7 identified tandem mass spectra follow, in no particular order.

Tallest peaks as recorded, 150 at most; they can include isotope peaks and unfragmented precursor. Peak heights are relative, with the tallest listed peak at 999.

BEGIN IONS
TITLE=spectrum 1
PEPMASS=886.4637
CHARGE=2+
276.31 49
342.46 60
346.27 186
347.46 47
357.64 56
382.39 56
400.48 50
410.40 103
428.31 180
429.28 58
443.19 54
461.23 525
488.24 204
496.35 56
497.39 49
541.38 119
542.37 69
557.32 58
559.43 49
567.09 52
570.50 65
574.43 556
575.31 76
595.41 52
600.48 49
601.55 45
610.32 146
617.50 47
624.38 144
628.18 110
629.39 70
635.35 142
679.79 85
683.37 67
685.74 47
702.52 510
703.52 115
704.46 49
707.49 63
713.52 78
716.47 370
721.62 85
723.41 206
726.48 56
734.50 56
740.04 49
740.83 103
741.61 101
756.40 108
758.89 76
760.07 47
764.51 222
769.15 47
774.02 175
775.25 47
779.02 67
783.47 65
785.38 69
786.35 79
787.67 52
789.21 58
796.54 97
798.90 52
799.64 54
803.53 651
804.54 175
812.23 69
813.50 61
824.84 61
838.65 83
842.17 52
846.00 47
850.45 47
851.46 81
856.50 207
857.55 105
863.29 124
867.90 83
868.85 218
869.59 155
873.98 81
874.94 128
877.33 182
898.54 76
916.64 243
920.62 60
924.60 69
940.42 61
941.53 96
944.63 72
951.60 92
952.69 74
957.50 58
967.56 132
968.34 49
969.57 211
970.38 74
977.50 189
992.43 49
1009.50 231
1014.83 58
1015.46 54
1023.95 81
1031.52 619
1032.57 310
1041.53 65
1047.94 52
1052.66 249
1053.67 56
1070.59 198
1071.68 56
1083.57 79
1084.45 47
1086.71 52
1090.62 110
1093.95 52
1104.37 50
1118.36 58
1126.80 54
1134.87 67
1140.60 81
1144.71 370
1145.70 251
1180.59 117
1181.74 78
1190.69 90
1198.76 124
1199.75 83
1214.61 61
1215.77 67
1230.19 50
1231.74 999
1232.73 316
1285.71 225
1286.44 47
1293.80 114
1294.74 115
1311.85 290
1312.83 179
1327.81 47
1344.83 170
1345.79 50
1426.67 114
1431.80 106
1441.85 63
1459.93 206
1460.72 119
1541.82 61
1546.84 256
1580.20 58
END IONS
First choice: LAGADLSLDLTQIDNGR
Posterior probability: 99%
Fragment ions:
* 346.27 = y3
* 410.40 = b5-H2O
* 428.31 = b5
* 429.28 = b5 isotope
* 461.23 = y4
* 541.38 = b6
* 574.43 = y5
* 575.31 = y5 isotope
* 600.48 = a7
* 610.32 = b7-H2O
* 702.52 = y6
* 703.52 = y6 isotope
* 723.41 = b8-H2O
* 803.53 = y7
* 804.54 = y7 isotope
* 838.65 = b9-H2O
* 856.50 = b9
* 857.55 = b9 isotope
* 898.54 = y8-H2O
* 916.64 = y8
* 951.60 = b10-H2O
* 969.57 = b10
* 970.38 = b10 isotope
* 1031.52 = y9
* 1032.57 = y9 isotope
* 1052.66 = b11-H2O
* 1053.67 = b11-H2O isotope
* 1070.59 = b11
* 1071.68 = b11 isotope
* 1144.71 = y10
* 1145.70 = y10 isotope
* 1180.59 = b12-H2O
* 1198.76 = b12
* 1199.75 = b12 isotope
* 1231.74 = y11
* 1232.73 = y11 isotope
* 1293.80 = b13-H2O
* 1294.74 = b13-NH3
* 1311.85 = b13
* 1312.83 = b13 isotope
* 1327.81 = y12-NH3
* 1344.83 = y12
* 1345.79 = y12 isotope
* 1426.67 = b14
* 1441.85 = y13-H2O
* 1459.93 = y13

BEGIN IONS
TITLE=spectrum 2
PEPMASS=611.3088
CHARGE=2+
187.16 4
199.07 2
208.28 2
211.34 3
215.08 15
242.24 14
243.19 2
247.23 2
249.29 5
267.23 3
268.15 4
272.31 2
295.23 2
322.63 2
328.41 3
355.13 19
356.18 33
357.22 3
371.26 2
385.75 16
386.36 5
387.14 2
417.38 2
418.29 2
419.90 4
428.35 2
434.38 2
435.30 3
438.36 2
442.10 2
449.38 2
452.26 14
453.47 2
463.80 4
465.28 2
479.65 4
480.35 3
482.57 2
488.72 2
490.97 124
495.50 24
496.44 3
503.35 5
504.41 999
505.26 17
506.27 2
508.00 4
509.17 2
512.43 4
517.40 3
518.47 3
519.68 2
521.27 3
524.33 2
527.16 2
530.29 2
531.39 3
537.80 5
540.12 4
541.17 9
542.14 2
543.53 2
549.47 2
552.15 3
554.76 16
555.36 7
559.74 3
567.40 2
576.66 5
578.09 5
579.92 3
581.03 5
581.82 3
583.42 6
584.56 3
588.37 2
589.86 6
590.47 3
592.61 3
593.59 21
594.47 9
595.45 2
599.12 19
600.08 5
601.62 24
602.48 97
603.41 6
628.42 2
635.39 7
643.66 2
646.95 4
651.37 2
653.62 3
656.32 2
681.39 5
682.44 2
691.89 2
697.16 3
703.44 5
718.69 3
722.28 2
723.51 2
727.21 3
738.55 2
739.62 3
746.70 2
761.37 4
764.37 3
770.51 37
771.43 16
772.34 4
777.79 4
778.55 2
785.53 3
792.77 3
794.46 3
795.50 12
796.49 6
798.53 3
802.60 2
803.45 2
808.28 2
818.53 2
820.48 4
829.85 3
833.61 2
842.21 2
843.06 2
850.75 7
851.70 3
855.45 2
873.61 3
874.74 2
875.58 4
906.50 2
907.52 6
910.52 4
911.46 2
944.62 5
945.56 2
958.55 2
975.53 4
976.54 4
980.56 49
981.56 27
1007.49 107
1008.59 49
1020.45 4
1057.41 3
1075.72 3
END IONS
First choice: ITPDGGSNSFVK
Posterior probability: 90%
Fragment ions:
* 495.50 = y10-H2O^2+
* 504.41 = y10^2+
* 602.48 = prec-H2O^2+
* 1007.49 = y10
* 1008.59 = y10 isotope

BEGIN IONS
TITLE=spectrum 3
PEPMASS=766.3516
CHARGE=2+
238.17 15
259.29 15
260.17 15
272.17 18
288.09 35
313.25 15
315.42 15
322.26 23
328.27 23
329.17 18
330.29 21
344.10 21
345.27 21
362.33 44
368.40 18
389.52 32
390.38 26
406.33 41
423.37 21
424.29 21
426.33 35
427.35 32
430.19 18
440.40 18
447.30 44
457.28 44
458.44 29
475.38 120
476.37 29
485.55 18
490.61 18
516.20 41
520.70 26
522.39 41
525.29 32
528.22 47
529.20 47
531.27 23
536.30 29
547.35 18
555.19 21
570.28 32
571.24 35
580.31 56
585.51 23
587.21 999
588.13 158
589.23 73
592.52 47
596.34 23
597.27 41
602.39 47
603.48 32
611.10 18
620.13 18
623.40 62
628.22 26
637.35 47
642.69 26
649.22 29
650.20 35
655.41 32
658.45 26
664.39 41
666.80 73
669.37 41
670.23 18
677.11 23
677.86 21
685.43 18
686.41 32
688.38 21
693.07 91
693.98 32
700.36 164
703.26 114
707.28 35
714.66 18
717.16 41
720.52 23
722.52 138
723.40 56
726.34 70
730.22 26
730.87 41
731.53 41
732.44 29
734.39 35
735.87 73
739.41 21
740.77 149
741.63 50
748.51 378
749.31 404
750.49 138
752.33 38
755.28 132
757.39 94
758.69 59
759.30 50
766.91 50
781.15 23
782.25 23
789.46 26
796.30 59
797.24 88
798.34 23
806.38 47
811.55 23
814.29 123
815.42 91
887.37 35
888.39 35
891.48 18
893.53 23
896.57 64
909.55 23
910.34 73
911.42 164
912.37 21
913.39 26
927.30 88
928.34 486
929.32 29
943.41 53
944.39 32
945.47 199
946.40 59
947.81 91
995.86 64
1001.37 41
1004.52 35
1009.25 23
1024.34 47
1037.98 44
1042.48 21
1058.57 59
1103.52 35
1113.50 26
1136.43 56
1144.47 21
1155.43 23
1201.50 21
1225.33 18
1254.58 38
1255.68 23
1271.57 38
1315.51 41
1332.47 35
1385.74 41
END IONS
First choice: ESGNSNNELPAGTNK
Posterior probability: 99%
Fragment ions:
* 362.33 = y3
* 475.38 = b5
* 476.37 = b5 isotope
* 571.24 = b6-H2O
* 587.21 = y6
* 588.13 = y6 isotope
* 693.07 = y14-H2O^2+
* 700.36 = y7
* 703.26 = b7
* 757.39 = prec-H2O^2+
* 814.29 = b8-H2O
* 927.30 = b9-H2O
* 928.34 = b9-NH3
* 929.32 = b9-NH3 isotope
* 943.41 = y9
* 944.39 = y9 isotope
* 945.47 = b9
* 946.40 = b9 isotope
* 1042.48 = b10
* 1113.50 = b11
* 1144.47 = y11
* 1254.58 = b13-NH3
* 1255.68 = b13-NH3 isotope
* 1271.57 = b13

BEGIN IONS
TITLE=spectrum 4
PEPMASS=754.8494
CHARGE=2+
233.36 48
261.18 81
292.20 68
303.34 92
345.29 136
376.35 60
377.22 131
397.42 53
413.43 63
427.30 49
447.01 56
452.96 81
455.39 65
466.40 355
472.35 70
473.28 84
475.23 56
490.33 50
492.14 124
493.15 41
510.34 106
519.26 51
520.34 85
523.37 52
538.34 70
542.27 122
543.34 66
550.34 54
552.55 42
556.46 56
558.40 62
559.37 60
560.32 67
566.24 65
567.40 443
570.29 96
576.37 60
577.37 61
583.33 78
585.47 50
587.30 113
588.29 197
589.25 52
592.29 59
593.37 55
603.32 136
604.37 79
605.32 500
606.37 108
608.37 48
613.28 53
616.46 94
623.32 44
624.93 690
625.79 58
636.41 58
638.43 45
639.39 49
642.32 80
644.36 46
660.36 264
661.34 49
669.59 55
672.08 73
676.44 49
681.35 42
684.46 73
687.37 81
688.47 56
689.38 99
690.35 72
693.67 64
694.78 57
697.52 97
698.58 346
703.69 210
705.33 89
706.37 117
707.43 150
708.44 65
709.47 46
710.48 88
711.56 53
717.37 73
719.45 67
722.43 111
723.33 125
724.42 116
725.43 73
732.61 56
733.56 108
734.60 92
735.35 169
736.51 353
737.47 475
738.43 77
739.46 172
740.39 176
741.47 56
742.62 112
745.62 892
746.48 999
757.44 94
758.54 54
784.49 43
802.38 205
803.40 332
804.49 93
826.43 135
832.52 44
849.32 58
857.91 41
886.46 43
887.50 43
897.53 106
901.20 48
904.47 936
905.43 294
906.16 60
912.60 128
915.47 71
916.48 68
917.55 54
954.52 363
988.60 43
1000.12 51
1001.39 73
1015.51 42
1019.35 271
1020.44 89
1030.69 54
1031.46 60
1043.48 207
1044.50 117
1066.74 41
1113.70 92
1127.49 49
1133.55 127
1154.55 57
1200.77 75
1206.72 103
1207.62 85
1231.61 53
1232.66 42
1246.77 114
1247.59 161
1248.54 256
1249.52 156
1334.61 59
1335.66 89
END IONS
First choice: LFDNDFPGHYQR
Posterior probability: 99%
Fragment ions:
* 261.18 = b2
* 303.34 = y2
* 376.35 = b3
* 452.96 = y7^2+
* 466.40 = y3
* 473.28 = b4-NH3
* 490.33 = b4
* 510.34 = y8^2+
* 567.40 = y9^2+
* 577.37 = a5
* 587.30 = b5-H2O
* 588.29 = b5-NH3
* 589.25 = b5-NH3 isotope
* 603.32 = y4
* 605.32 = b5
* 606.37 = b5 isotope
* 624.93 = y10^2+
* 642.32 = y5-H2O
* 660.36 = y5
* 661.34 = y5 isotope
* 698.58 = y11^2+
* 735.35 = b6-NH3
* 740.39 = y6-NH3
* 741.47 = y6-NH3 isotope
* 745.62 = prec-H2O^2+
* 757.44 = y6
* 758.54 = y6 isotope
* 849.32 = b7
* 904.47 = y7
* 905.43 = y7 isotope
* 1015.51 = a9
* 1019.35 = y8
* 1020.44 = y8 isotope
* 1043.48 = b9
* 1044.50 = b9 isotope
* 1133.55 = y9
* 1248.54 = y10
* 1249.52 = y10 isotope
* 1334.61 = b11

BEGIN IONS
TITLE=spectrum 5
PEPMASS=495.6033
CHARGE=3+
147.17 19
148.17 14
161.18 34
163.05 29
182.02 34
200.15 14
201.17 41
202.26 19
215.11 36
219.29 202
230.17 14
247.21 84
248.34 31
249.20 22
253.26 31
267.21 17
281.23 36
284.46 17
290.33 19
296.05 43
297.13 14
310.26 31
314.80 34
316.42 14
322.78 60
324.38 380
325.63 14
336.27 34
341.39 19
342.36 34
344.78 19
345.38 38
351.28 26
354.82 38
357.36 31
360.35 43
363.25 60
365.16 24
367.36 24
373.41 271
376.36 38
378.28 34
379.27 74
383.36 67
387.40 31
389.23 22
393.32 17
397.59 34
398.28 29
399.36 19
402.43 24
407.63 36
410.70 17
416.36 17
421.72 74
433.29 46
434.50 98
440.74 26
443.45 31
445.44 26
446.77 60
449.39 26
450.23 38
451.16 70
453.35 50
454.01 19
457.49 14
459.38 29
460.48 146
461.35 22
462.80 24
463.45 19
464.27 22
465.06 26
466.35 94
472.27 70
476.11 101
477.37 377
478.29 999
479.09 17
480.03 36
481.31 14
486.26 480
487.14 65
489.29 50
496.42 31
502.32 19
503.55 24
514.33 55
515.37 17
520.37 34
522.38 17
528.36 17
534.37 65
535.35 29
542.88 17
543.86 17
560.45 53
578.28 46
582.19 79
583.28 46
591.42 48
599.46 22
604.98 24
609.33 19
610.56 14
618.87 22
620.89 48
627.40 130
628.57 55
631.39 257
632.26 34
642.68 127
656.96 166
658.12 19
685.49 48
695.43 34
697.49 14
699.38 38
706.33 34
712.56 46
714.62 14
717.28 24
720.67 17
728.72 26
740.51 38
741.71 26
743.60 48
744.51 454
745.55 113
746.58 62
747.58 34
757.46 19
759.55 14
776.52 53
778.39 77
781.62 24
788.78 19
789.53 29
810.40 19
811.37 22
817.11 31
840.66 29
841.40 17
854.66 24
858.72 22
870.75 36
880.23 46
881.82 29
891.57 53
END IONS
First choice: GDDIIIINADNLAK
Posterior probability: 85%
Fragment ions:
* 373.41 = y7^2+
* 477.37 = y9-H2O^2+
* 486.26 = y9^2+
* 514.33 = b5
* 515.37 = b5 isotope
* 560.45 = y5
* 627.40 = b6
* 628.57 = b6 isotope
* 631.39 = y6
* 632.26 = y6 isotope
* 656.96 = y12^2+
* 740.51 = b7

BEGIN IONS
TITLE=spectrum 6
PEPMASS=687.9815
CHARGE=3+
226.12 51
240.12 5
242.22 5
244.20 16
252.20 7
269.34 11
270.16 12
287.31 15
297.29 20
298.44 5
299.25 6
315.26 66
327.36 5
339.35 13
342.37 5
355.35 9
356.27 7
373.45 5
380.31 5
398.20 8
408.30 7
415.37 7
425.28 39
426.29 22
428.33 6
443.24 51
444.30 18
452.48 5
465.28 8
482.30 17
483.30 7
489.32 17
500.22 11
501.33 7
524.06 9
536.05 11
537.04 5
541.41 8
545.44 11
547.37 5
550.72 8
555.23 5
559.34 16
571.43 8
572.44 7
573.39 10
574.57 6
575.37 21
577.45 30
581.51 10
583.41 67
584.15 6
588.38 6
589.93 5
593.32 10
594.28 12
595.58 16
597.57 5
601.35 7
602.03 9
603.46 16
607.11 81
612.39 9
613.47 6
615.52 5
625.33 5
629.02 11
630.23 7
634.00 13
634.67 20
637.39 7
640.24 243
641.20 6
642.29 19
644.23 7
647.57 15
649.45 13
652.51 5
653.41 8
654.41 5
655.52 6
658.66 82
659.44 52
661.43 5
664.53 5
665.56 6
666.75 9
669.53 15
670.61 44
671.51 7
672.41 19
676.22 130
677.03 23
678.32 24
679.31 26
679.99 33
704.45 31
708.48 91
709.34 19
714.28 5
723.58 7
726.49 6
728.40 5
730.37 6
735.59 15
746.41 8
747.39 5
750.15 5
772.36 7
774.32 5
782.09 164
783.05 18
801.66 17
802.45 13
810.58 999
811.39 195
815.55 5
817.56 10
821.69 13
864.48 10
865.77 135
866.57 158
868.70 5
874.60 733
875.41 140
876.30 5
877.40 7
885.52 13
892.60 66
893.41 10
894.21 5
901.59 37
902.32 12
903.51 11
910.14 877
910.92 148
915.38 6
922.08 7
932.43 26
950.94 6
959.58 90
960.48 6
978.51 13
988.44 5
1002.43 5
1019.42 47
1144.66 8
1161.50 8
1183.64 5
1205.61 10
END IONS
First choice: GSVAQGFVMNGENVEDHSGK
Posterior probability: 99%
Fragment ions:
* 226.12 = b3-H2O
* 297.29 = b4-H2O
* 315.26 = b4
* 425.28 = b5-H2O
* 443.24 = b5
* 444.30 = b5 isotope
* 583.41 = y16^3+
* 607.11 = y17^3+
* 640.24 = y18^3+
* 658.66 = y12^2+
* 708.48 = y13^2+
* 782.09 = y14^2+
* 810.58 = y15^2+
* 865.77 = y16-H2O^2+ or y16-NH3^2+
* 874.60 = y16^2+
* 910.14 = y17^2+
* 959.58 = y18^2+

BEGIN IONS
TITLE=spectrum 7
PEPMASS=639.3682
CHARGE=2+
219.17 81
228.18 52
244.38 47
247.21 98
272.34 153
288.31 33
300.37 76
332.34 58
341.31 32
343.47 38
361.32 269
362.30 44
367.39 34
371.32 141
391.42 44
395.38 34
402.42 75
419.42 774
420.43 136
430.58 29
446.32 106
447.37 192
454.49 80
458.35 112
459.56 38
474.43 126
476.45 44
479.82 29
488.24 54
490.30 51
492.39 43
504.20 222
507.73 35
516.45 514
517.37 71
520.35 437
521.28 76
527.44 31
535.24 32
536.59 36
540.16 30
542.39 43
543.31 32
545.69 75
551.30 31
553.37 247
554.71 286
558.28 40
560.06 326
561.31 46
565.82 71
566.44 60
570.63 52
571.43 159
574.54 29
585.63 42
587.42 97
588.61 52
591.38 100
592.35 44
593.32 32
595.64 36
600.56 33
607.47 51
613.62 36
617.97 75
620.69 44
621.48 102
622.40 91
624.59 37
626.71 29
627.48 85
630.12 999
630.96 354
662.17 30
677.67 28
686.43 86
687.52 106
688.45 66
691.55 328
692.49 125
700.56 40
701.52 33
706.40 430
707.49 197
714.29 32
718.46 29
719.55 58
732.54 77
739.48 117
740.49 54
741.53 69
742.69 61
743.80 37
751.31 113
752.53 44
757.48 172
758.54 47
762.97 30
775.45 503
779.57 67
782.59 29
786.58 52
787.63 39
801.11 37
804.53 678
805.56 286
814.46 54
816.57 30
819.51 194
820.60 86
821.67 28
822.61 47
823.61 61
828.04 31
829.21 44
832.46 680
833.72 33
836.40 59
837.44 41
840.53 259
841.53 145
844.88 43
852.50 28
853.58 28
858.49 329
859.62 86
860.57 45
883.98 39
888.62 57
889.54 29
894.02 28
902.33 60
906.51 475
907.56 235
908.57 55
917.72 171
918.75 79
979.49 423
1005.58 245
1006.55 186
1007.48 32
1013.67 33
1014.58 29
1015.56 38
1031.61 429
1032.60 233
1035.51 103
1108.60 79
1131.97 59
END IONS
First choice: FVNILMLDGKK
Posterior probability: 99%
Fragment ions:
* 219.17 = a2
* 247.21 = b2
* 332.34 = y3
* 361.32 = b3
* 362.30 = b3 isotope
* 446.32 = a4
* 447.37 = y4
* 474.43 = b4
* 516.45 = y9^2+
* 542.39 = y5-H2O
* 560.06 = y5
* 587.42 = b5
* 630.12 = prec-H2O^2+
* 691.55 = y6
* 692.49 = y6 isotope
* 718.46 = b6
* 804.53 = y7
* 805.56 = y7 isotope
* 814.46 = b7-NH3
* 917.72 = y8
* 918.75 = y8 isotope
* 1013.67 = y9-H2O
* 1031.61 = y9
* 1032.60 = y9 isotope

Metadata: Species in the dataset: Bathymodiolus thermophilus and Bathymodiolus azoricus. Sample conditions: material: gill tissue. The proteins underwent trypsin digestion. MS2 resolution: low (0.5 m/z tolerance).